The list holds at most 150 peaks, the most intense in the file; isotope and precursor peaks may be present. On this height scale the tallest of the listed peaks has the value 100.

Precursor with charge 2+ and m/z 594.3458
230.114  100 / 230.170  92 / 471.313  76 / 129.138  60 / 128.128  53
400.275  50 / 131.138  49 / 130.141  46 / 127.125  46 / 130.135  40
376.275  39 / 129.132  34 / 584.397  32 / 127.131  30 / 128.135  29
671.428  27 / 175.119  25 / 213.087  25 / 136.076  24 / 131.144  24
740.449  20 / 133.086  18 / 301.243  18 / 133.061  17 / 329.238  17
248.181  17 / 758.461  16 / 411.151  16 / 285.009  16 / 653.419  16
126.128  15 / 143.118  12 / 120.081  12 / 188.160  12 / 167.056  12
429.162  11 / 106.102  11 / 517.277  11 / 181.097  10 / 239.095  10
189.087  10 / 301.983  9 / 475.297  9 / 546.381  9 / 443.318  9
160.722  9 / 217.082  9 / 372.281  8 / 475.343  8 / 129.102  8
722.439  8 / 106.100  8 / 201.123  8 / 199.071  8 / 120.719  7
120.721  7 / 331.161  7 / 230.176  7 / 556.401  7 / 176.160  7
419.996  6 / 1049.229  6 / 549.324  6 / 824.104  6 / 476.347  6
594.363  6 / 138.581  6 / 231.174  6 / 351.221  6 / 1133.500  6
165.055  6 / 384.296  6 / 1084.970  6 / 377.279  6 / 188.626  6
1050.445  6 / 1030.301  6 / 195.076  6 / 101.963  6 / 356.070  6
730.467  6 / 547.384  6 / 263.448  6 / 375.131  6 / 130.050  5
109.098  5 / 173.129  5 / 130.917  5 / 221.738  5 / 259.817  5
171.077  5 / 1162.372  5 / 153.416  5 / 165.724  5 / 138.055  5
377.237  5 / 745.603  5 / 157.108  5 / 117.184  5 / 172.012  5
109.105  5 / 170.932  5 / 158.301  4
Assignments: 133.061 -> y1 +N, 230.114 -> y2 +P, 331.161 -> y3 +T, 329.238 -> b1 +[TMT6plex]-V, 400.275 -> b2 +A, 471.313 -> b3 +A, 584.397 -> b4 +L, 671.428 -> b5 +S, 758.461 -> b6 +S, 213.087 -> y2-NH3, 653.419 -> b5-H2O, 740.449 -> b6-H2O, 301.243 -> a1, 372.281 -> a2, 443.318 -> a3, 556.401 -> a4, 730.467 -> a6, 230.170 -> intact tag, 126.128 -> tag reporter, 127.125 -> tag reporter, 127.131 -> tag reporter, 128.128 -> tag reporter, 128.135 -> tag reporter, 129.132 -> tag reporter, 129.138 -> tag reporter, 130.135 -> tag reporter, 130.141 -> tag reporter, 131.138 -> tag reporter, 131.144 -> tag reporter, 231.174 -> intact tag isotope
First choice: [TMT6plex]-VAALSSVTPN - 99%
PTMs: a TMT 6/10/11-plex tag on the N-terminus
Calculated mass: 1186.6760 Da
Error: +0.8 ppm
Explained intensity: 62%
From protein: Transcription elongation factor B polypeptide 3 (EloA, Q9VCP0)
Protein positions: 587-596
Peptide ends: one end was not made by the enzyme

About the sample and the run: The biological source of the sample is Drosophila melanogaster. Recorded for this sample: material: whole embryos; time: 3-5 h after egg laying (post-MZT); extract: iPOND streptavidin pull-down of EdU-labelled nascent chromatin; multiplexed conditions: EdU pulse and thymidine chase replicates. Proteins were digested with trypsin. Ion dissociation was performed by HCD.